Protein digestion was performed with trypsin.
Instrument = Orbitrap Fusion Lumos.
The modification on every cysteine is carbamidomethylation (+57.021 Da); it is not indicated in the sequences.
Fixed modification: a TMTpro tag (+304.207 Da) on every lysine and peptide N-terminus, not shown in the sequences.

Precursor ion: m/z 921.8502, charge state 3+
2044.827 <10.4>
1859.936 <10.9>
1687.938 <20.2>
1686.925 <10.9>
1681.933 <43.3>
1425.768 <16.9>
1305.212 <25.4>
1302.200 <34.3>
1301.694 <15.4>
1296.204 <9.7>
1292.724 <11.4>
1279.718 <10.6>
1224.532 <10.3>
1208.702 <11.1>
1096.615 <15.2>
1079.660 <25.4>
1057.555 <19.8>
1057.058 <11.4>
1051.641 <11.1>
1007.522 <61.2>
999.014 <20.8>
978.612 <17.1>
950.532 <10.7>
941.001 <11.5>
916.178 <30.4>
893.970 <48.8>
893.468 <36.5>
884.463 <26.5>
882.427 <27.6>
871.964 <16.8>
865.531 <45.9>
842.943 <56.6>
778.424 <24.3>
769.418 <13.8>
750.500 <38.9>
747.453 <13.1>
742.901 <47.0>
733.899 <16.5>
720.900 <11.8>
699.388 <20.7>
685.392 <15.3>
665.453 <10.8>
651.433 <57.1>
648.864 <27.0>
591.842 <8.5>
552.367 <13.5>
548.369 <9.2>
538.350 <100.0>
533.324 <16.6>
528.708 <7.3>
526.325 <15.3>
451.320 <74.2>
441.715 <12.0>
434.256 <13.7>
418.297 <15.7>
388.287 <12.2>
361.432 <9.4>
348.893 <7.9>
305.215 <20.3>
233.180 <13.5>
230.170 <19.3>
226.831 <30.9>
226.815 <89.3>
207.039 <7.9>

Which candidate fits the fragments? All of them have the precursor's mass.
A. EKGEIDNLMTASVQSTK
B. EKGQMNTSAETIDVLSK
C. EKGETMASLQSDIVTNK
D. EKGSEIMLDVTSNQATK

(B)
Matched ions (b and y): 4 for A, 20 for B, 4 for C and 3 for D.

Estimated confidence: almost certain
Assignments:
y1	451.320
y2	538.350
y3	651.433
y4	750.500
y5	865.531
y6	978.612
y7	1079.660
y8	1208.702
b1	434.256
b4	1051.641
b4^2+	526.325
b5^2+	591.842
b6^2+	648.864
b7^2+	699.388
b8^2+	742.901
b9^2+	778.424
b10^2+	842.943
b11^2+	893.468
b13^2+	1007.522
b14^2+	1057.058
b8-H2O^2+	733.899
b9-H2O^2+	769.418
b11-H2O^2+	884.463
b12-H2O^2+	941.001
b13-NH3^2+	999.014
precursor-NH3^3+	916.178
cleaved tag	305.215
b11^2+ isotope	893.970
b14^2+ isotope	1057.555
Likely also present: IDTLSESQLTK [z=2] - b2 533.324, y2 552.367, y3 665.453, b4 747.453, y7 1096.615, y10 1425.768